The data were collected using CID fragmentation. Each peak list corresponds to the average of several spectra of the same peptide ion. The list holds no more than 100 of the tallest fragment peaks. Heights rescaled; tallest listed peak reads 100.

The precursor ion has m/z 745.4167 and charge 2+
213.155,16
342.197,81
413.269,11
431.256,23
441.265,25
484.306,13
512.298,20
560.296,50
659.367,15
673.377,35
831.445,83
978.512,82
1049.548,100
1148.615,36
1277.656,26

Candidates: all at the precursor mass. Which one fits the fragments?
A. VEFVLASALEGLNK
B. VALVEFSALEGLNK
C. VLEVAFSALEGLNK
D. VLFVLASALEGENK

C, i.e. VLEVAFSALEGLNK. Number of matched b and y ions: 5 for A, 7 for B, 13 for C and 2 for D.

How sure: 99%
Peak assignments: 431.256 y4, 560.296 y5, 673.377 y6, 831.445 y8, 978.512 y9, 1049.548 y10, 1148.615 y11, 1277.656 y12, 213.155 b2, 342.197 b3, 441.265 b4, 512.298 b5, 659.367 b6, 413.269 a4, 484.306 a5